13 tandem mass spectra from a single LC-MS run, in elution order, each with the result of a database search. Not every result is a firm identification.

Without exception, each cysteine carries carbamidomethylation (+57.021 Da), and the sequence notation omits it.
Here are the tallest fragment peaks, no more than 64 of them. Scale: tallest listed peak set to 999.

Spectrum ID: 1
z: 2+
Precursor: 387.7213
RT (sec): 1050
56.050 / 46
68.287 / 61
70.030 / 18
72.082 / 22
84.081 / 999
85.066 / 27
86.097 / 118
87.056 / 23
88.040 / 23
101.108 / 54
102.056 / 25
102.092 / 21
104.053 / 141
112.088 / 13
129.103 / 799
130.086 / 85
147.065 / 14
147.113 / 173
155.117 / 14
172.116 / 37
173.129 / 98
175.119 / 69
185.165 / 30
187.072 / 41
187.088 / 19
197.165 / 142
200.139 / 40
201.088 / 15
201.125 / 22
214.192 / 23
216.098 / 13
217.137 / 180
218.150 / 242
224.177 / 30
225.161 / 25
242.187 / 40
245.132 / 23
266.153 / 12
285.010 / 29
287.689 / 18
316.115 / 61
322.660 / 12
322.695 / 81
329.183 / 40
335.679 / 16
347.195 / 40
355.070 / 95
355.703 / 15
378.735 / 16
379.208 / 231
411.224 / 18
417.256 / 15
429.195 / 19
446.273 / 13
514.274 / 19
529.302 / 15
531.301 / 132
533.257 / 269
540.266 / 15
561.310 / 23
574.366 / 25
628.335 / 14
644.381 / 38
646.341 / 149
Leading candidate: KIGEEAK
Chance of being right: 85%
Lower-ranked matches: none close
Fragment annotation:
147.11 → y1+
218.15 → y2+
347.20 → y3+
533.26 → y5+
646.34 → y6+
242.19 → b2+
628.34 → b6+
129.10 → y1-H2O+
130.09 → y1-NH3+
200.14 → y2-H2O+
201.13 → y2-NH3+
329.18 → y3-H2O+
224.18 → b2-H2O+
225.16 → b2-NH3+
411.22 → b4-NH3+
540.27 → b5-NH3+
101.11 → a1+
214.19 → a2+
379.21 → precursor-NH3++
316.12 → internal-GEE
429.20 → internal-IGEE
84.08 → imm K-NH3
86.10 → imm L/I
102.06 → imm E

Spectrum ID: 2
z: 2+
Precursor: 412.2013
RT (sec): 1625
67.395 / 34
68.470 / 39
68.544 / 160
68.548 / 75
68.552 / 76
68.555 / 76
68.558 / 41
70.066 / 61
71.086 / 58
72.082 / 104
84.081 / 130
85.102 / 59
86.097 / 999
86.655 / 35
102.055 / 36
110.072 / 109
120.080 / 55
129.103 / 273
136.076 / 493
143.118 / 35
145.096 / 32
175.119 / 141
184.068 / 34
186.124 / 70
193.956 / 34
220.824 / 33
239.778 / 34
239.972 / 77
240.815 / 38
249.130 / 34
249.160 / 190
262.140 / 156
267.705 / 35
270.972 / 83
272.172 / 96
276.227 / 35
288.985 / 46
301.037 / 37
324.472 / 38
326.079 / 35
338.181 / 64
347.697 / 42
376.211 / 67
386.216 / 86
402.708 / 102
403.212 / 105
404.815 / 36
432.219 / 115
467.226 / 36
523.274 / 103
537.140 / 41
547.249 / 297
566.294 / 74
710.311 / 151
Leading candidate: unassigned

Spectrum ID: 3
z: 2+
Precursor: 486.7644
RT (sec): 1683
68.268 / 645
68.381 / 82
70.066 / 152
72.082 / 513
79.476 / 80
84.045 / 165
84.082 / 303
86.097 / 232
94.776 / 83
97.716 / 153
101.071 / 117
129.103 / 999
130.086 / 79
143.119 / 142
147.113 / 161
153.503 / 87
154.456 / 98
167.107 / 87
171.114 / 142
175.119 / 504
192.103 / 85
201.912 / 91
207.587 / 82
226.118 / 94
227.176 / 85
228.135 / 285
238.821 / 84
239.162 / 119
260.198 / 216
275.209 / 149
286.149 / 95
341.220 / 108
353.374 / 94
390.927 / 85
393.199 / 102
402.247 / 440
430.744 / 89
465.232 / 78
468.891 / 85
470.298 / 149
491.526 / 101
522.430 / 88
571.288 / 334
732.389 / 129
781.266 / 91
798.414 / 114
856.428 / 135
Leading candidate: no reliable match

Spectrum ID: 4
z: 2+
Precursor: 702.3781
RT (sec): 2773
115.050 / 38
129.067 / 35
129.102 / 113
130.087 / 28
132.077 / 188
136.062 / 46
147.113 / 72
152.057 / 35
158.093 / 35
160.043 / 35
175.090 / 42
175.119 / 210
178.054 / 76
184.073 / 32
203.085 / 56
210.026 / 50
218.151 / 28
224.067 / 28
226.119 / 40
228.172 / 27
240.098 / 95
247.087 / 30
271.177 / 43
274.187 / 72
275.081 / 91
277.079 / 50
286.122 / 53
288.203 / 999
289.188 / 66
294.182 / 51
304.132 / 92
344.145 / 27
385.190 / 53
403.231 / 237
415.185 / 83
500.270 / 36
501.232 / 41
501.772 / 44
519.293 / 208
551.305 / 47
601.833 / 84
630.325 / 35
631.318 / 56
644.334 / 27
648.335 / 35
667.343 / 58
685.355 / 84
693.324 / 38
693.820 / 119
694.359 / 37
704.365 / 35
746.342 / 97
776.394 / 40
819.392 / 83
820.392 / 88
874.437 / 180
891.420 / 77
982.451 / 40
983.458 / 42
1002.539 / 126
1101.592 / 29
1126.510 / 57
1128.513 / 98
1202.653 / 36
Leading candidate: unknown
A peptide near this m/z would explain some peaks: AMTVKKDNNEVR (2+), giving y1+ 175.12, b2+ 203.09, y2+ 274.19, b3+ 304.13, y3+ 403.23, y5+ 631.32, y6+ 746.34, y7+ 874.44, y8+ 1002.54, y10+ 1202.65

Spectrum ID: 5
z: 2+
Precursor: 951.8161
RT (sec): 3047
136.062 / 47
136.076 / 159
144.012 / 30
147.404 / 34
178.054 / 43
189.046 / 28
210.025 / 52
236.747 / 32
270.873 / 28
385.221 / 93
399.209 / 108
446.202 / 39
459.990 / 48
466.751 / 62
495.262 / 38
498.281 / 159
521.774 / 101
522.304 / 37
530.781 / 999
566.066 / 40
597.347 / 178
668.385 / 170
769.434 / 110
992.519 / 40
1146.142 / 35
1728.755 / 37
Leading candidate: unassigned

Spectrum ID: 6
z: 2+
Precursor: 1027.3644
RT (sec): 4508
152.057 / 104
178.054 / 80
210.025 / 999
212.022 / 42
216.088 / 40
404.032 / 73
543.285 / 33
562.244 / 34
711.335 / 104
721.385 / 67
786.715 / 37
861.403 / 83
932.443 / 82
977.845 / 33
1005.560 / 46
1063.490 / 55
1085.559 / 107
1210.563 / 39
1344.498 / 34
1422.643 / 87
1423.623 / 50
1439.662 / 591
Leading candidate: unassigned

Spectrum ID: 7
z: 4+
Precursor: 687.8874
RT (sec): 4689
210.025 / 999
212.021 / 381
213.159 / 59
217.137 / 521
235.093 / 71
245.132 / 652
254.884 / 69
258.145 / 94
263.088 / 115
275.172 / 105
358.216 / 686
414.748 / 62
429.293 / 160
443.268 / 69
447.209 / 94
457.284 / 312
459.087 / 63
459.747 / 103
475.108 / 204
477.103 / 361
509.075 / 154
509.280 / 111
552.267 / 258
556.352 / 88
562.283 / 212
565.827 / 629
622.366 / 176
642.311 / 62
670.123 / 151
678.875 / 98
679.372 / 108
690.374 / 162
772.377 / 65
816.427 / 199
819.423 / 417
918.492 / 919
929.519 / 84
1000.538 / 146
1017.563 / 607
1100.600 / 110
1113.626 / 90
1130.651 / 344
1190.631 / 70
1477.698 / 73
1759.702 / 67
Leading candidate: unknown

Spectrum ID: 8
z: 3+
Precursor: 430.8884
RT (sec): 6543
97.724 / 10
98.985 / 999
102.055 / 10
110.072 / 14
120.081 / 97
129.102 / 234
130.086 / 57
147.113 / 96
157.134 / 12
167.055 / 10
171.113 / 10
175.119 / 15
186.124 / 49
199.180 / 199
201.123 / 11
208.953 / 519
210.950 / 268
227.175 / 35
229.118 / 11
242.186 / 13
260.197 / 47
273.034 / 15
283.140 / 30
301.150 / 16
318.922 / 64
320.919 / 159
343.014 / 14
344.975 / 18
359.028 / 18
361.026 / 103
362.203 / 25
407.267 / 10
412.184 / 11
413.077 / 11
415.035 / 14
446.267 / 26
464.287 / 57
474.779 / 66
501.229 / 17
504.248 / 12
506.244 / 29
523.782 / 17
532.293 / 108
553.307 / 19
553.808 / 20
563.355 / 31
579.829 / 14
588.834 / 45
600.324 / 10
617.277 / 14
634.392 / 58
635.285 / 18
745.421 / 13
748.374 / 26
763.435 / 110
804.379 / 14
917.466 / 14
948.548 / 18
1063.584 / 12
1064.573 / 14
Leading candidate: EDKADNRAMIK
Chance of being right: 55%
Lower-ranked matches: none close
Fragment annotation:
147.11 → y1+
260.20 → y2+
523.78 → y9++
129.10 → y1-H2O+
130.09 → y1-NH3+
242.19 → y2-H2O+
102.06 → a1+
Another precursor seems to contribute: IIDGKEAVGFLK (3+), giving b2+ 227.18, y3+ 407.27, y4+ 464.29, y5+ 563.36, y6+ 634.39, y7+ 763.44, y9+ 948.55, y10+ 1063.58

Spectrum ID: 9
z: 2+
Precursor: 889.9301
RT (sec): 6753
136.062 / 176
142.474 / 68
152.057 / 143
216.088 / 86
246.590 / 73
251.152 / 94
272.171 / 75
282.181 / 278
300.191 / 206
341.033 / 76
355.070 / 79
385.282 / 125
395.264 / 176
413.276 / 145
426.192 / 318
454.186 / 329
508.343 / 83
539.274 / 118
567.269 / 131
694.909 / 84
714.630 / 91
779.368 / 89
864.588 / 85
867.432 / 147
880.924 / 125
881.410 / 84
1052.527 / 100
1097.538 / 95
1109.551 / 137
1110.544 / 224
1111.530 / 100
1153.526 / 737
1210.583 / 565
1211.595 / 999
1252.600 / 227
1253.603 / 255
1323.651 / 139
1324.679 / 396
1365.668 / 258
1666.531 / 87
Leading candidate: unassigned
A peptide near this m/z would explain some peaks: LSVILVGNDGASQSYVR (2+), giving b3+ 300.19, b4+ 413.28, y8+ 867.43, y11+ 1153.53, y12+ 1252.60, y13+ 1365.67

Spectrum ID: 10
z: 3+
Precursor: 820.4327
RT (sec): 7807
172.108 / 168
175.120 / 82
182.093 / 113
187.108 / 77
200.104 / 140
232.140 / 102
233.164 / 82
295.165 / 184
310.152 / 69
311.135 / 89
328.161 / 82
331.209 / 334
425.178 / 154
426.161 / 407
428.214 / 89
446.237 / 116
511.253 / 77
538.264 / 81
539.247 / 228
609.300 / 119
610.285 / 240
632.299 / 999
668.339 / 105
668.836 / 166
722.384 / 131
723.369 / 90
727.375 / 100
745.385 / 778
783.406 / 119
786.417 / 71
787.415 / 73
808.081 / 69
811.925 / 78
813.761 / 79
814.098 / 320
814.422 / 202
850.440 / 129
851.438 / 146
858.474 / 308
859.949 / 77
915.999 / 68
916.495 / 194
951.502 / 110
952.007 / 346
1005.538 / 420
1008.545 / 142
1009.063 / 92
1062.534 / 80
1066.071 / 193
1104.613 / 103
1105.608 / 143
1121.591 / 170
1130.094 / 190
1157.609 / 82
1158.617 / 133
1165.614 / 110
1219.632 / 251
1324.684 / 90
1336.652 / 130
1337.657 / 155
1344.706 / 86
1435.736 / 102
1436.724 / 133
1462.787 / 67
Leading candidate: no reliable match

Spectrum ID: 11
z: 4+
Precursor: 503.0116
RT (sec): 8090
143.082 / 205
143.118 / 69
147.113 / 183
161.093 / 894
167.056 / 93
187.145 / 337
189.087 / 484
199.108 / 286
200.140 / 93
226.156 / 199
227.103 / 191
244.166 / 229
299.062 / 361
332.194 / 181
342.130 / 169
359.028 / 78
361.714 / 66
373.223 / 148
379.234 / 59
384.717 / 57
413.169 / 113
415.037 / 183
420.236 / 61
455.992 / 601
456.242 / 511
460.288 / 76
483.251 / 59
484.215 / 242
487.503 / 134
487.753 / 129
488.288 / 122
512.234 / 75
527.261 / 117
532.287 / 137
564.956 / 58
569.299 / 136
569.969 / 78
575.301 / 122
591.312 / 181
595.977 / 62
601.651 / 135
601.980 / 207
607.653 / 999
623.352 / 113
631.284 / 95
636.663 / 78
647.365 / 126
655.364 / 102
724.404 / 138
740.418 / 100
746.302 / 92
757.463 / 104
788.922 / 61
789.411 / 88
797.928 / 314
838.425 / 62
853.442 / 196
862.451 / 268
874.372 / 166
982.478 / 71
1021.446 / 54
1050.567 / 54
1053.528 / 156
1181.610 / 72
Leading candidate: unknown

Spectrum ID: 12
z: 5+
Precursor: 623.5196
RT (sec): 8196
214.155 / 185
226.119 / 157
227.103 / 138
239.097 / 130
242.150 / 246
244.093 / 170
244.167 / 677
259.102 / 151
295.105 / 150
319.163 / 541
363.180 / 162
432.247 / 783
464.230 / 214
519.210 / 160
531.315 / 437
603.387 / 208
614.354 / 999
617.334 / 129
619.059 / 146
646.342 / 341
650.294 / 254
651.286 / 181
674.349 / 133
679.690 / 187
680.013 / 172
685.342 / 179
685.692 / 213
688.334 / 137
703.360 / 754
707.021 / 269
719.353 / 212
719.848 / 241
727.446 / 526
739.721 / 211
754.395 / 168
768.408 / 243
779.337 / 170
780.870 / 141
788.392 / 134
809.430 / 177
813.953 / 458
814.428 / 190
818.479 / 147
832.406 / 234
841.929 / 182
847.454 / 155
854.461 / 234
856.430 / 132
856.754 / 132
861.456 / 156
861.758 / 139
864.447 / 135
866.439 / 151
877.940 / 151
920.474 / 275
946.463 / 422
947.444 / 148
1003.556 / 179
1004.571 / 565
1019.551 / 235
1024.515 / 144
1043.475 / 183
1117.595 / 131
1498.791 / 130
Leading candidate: no confident match

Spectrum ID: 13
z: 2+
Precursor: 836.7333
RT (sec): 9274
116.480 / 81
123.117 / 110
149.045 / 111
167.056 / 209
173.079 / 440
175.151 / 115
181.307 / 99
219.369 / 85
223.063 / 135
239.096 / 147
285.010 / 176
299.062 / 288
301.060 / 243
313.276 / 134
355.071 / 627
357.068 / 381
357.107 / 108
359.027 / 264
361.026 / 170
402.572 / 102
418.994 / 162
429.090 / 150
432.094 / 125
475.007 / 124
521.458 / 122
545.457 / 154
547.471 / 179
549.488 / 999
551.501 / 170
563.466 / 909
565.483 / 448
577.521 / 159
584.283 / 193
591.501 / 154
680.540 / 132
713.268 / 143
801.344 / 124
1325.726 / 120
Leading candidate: no reliable match

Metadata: Species of origin: Staphylococcus aureus. The study examines how the atypical small RNA RsaC of Staphylococcus aureus controls the oxidative stress response, manganese import and nutritional immunity. Label-free proteomics compared cytoplasmic proteins of tested strains grown for 6 h in BHI or in manganese-depleted (chelex-treated) BHI with or without added MnCl2. Conditions of this sample: material: cytoplasmic proteins; method: label-free nanoLC-MS/MS. Proteins were proteolysed with trypsin.